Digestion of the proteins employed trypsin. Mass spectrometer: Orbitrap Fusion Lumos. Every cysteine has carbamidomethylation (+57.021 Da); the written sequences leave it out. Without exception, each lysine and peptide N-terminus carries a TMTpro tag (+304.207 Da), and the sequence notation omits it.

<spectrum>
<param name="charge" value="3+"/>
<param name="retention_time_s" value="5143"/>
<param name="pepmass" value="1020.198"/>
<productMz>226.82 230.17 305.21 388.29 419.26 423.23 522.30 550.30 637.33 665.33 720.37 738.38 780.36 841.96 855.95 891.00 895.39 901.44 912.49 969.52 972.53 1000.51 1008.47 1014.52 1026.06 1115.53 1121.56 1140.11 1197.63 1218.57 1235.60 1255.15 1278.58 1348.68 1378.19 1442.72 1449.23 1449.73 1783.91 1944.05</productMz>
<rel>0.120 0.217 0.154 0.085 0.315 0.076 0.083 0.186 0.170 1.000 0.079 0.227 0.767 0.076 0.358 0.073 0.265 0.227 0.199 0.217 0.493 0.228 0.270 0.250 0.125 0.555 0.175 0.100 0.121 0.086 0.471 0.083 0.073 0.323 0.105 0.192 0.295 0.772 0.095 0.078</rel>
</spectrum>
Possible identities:
- NMSTYVDYKINLLDDNQFTR, high
Formula: C123[13C]14H214N30[15N]4O42S | Calculated monoisotopic mass: 3057.5727 Da | Share of listed intensity explained: 79% | Cleavages seen: 16 of 19
Matched peaks: 423.23 -> y3+, 665.33 -> y5+, 780.36 -> y6+, 895.39 -> y7+, 1008.47 -> y8+, 1121.56 -> y9+, 1235.60 -> y10+, 1348.68 -> y11+, 891.00 -> y12++, 1944.05 -> y13+, 972.53 -> y13++, 1255.15 -> y18++, 419.26 -> b1+, 550.30 -> b2+, 637.33 -> b3+, 738.38 -> b4+, 901.44 -> b5+, 1000.51 -> b6+, 1115.53 -> b7+, 855.95 -> b9++, 912.49 -> b10++, 969.52 -> b11++, 1026.06 -> b12++, 1140.11 -> b14++, 1197.63 -> b15++, 1218.57 -> y10-NH3+, 720.37 -> b4-H2O+, 522.30 -> a2+, 1014.52 -> p-NH3+++, 305.21 -> whole tag